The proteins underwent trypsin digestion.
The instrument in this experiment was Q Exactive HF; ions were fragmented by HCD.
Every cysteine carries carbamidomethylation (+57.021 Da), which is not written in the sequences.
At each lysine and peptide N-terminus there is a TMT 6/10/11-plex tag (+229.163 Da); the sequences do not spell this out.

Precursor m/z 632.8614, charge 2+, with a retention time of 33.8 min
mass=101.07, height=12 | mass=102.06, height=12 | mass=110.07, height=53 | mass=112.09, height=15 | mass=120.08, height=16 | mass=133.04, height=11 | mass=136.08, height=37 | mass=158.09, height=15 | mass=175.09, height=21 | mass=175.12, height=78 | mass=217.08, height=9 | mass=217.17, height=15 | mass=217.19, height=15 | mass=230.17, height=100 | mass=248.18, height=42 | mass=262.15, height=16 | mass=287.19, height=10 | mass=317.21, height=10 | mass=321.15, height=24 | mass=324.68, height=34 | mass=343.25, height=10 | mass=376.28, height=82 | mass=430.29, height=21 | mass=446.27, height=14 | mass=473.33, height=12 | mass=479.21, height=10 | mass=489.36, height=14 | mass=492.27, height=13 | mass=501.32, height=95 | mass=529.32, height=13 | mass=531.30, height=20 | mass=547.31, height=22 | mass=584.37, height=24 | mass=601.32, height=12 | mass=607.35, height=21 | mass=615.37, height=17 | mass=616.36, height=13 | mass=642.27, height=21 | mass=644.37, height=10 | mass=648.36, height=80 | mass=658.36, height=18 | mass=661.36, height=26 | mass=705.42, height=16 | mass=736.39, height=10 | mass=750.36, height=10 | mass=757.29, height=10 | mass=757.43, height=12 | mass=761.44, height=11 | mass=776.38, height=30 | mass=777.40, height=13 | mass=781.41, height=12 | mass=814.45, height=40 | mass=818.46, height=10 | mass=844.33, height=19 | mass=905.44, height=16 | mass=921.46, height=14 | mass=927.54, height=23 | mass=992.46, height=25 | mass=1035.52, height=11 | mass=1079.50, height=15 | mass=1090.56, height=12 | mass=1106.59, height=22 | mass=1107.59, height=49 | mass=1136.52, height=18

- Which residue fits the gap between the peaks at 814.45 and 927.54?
  A difference of 113.09 is observed; it matches leucine or isoleucine (L/I), residue mass 113.08.

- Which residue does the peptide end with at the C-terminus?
  Arginine (R).

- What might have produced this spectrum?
  1. GIEEVGIYR [99%]

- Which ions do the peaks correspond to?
  102.06 = Imm-E; 112.09 = Imm-R-NH3; 136.08 = Imm-Y; 158.09 = y1-NH3; 175.12 = y1; 230.17 = tag ion; 287.19 = b1; 321.15 = y2-NH3; 501.32 = a3; 529.32 = b3; 607.35 = y5; 658.36 = b4; 757.43 = b5; 814.45 = b6; 927.54 = b7
Probably mixed in: SLAM[+15.9949]LGSSEDNTALSR (3+), giving 262.15 = y2; 430.29 = b2; 648.36 = b4; 661.36 = y6; 761.44 = b5; 818.46 = b6; 992.46 = y9; 1079.50 = y10; 1136.52 = y11